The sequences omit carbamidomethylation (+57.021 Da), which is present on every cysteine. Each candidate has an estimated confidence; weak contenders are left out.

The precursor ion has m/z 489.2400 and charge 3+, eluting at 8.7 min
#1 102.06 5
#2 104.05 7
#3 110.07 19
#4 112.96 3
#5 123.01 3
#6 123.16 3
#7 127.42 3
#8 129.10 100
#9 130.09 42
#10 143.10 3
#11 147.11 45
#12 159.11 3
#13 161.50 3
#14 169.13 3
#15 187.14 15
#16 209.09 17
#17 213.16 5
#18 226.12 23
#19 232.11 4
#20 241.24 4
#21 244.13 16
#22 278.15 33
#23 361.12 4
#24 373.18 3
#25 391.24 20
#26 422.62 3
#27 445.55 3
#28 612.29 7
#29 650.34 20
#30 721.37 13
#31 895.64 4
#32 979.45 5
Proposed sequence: DKDKEEACVLMK (confidence 99%)
Elemental formula: C60H104N16O22S2
Calculated monoisotopic mass: 1464.6953 Da
Precursor mass error: +2.0 ppm
Share of listed intensity explained: 75%
Protein: Carbamoyl phosphate synthase large chain (carB, O25577)
Position in protein: 966-977
Taxon: Helicobacter pylori
Precursor neutral mass: 1464.698 Da
Order not shown by the fragments: D1-K2, D3-E6, C8-V9
Annotation:
102.06  imm(E)
104.05  imm(M)
129.10  y1-H2O
130.09  y1-NH3
147.11  y1
213.16  internal-VL
226.12  b2-H2O
244.13  b2
278.15  y2
361.12  internal-EAC
391.24  y3
650.34  y5
721.37  y6

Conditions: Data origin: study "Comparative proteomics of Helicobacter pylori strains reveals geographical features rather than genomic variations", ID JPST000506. Sample details: organism: Helicobacter pylori. The peptides result from digestion with trypsin.